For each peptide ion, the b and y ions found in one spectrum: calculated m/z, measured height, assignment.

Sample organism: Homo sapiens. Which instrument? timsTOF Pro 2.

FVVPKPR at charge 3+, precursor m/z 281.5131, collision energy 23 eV
247.144 472 b2
249.163 313 y4++
272.172 380 y2
400.267 335 y3
497.319 999 y4
596.388 310 y5

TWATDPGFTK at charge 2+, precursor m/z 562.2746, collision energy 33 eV
248.160 302 y2
395.229 156 y3
729.320 999 b7
876.389 535 b8
977.436 123 b9

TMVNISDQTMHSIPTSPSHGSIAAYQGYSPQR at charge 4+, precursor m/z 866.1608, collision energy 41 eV
233.095 789 b2
332.164 768 b3
400.230 636 y3
418.206 622 y7++
446.207 657 b4
487.262 657 y4
499.738 440 y8++
559.291 643 b5
646.323 272 b6
650.326 168 y5
673.297 692 b12++
699.344 238 y13++
707.347 922 y6
761.350 230 b7
767.873 573 y14++
835.406 489 y7
859.916 587 y16++
872.406 189 b16++
889.408 140 b8
903.432 713 y17++
953.956 671 y18++
998.469 964 y8
1002.482 971 y19++
1059.024 999 y20++
1069.506 419 y9
1102.540 461 y21++
1121.497 349 b10
1140.543 63 y10
1171.070 426 y22++
1232.583 664 b24++
1253.627 496 y11
1314.115 363 b25++
1397.681 426 y13
1508.714 370 y28++

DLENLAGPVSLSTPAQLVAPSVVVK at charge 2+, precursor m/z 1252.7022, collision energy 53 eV
472.204 473 b4
585.288 384 b5
628.403 999 y6
656.325 562 b6
699.440 705 y7
713.346 678 b7
798.508 990 y8
810.399 910 b8
909.468 464 b9
996.500 178 b10
1109.584 312 b11
1207.741 428 y12
1297.663 366 b13
1395.821 794 y14